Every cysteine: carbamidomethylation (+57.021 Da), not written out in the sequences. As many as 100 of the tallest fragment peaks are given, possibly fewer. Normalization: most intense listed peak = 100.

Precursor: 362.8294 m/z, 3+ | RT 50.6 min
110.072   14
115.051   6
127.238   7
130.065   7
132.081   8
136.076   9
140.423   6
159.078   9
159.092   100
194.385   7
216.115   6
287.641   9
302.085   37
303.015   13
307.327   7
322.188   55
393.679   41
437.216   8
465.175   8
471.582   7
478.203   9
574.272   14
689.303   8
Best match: GGWPDHDFR 99%
PTMs: none | Formula: C49H63N15O14 | Monoisotopic mass: 1085.4679 Da | Precursor error: -1.4 ppm | Intensity explained: 69% | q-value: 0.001 | Observed mass: 1085.466 Da | Cleavage: one end was not made by the enzyme
Peak identities: 159.092 (Imm-W), 322.188 (y2), 393.679 (y6²⁺), 110.072 (Imm-H), 574.272 (y4), 287.641 (y4²⁺), 478.203 (y7-NH3²⁺), 689.303 (y5), 465.175 (int PDHD), 437.216 (y3), 115.051 (b2)

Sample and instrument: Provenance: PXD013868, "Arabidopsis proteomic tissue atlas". The sample material stems from Arabidopsis thaliana. Sample conditions: strain: Columbia-0; genotype: wild type. The peptides come from proteins digested with trypsin. MS/MS on Q Exactive HF, fragmentation by HCD.